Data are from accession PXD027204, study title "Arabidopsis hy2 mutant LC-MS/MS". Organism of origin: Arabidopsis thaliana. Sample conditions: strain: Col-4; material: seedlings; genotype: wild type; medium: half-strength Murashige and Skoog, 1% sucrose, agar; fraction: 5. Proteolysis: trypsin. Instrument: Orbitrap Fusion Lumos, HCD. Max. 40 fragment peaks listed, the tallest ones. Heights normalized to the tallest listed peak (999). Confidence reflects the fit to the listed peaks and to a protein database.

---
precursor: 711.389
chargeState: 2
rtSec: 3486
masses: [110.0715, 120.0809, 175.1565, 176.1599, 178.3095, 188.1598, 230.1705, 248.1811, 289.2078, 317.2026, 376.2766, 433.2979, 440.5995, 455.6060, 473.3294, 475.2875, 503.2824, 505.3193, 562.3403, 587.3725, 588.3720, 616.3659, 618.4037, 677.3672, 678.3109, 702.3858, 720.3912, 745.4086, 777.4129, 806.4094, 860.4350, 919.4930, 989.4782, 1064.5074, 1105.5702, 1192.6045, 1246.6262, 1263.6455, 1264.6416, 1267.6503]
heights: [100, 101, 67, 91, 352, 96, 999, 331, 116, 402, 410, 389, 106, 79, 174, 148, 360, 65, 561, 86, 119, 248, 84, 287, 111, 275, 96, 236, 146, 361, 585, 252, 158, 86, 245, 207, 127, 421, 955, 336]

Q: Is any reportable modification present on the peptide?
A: Yes. Modification entry: a TMT 6/10/11-plex tag on the N-terminus and a TMT 6/10/11-plex tag on K8.

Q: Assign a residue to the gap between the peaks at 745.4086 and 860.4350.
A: That is a gap of 115.0264, so it matches aspartate (D) (residue mass 115.0269).

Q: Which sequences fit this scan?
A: [TMT6plex]-SWIEDEGK[TMT6plex]
Chance of being right: 0.99

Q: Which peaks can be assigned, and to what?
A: 230.1705 -> tag ion; 289.2078 -> a1; 317.2026 -> b1; 376.2766 -> y1; 433.2979 -> y2; 475.2875 -> a2; 503.2824 -> b2; 562.3403 -> y3; 588.3720 -> a3; 616.3659 -> b3; 677.3672 -> y4; 702.3858 -> parent-H2O^2+; 745.4086 -> b4; 806.4094 -> y5; 860.4350 -> b5; 919.4930 -> y6; 989.4782 -> b6; 1105.5702 -> y7

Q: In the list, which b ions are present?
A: b1, b2, b3, b4, b5 and b6.